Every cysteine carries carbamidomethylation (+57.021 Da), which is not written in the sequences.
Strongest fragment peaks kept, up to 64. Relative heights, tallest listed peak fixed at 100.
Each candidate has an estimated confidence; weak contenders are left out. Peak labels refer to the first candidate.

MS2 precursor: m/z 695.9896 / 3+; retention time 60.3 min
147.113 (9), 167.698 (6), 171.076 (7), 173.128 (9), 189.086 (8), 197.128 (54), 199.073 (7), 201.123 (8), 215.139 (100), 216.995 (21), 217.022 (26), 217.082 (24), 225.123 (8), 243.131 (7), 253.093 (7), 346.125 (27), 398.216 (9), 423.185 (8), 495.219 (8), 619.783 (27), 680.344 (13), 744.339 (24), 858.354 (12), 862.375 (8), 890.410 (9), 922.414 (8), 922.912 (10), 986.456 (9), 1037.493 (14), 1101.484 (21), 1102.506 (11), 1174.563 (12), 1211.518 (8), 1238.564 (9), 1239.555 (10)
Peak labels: y(1) = 147.11, internal-LS-CO = 173.13, internal-SE-CO = 189.09, internal-LS = 201.12, a(2) = 215.14, internal-SE = 217.08, b(2)-H2O = 225.12, b(2) = 243.13, internal-HD = 253.09, internal-SEE = 346.13, y(3) = 398.22, internal-IHDE = 495.22, y(10)^2+ = 619.78, y(6)-CH4SO = 680.34, y(6) = 744.34, y(15)-CH4SO^2+ = 890.41, y(15)^2+ = 922.41, y(15)^2+ isotope = 922.91, y(8) = 986.46, y(9)-CH4SO = 1037.49, y(9) = 1101.48, y(10)-CH4SO = 1174.56, b(10)-H2O = 1211.52, y(10) = 1238.56
Candidate: ELSEEFIHDELAQM(ox)NHK
Chance of being right: 90%
Runners-up: -
Formula: C89H136N24O32S | Precursor mass error: -0.2 ppm | Explained intensity: 69% | Bond coverage: 7 of 16 | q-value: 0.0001 | Taxon: Streptococcus mutans | Measured neutral mass: 2084.947 Da

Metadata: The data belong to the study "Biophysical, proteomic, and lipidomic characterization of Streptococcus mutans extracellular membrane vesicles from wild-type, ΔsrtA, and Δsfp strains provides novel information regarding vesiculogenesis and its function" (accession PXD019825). Taxon: Streptococcus mutans serotype C. The sample: material: cytoplasmic membrane; medium: Terleckyj defined medium; genotype: sfp deletion. For digestion, trypsin was used. Acquired on Q Exactive HF.